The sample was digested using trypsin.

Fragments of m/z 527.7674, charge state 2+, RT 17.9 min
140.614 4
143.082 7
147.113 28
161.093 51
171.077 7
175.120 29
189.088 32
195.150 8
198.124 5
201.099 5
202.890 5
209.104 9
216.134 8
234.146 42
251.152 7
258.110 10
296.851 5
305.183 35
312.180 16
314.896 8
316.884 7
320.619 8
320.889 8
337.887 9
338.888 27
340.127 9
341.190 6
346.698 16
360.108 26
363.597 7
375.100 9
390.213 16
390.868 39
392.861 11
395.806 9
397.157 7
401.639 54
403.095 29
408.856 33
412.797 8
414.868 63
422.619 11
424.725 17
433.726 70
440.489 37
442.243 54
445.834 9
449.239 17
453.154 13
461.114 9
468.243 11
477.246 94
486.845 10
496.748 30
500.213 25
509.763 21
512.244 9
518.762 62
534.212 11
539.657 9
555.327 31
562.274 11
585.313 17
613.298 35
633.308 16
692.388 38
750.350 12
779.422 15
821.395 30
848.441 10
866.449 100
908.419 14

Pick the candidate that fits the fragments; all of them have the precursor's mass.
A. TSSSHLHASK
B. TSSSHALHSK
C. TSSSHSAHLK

Option: A; peptide: TSSSHLHASK.

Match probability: 0.99
Identified fragments: 147.113: y1 | 161.093: a2 | 171.077: b2-H2O | 189.088: b2 | 209.104: internal HA | 216.134: y2-H2O | 234.146: y2 | 251.152: internal HL | 258.110: b3-H2O | 305.183: y3 | 346.698: y6++ | 390.213: y7++ | 424.725: y8-H2O++ | 433.726: y8++ | 442.243: y4 | 468.243: y9-H2O++ | 477.246: y9++ | 500.213: b5 | 518.762: precursor-H2O++ | 555.327: y5 | 613.298: b6 | 692.388: y6 | 750.350: b7 | 779.422: y7 | 821.395: b8 | 848.441: y8-H2O | 866.449: y8 | 908.419: b9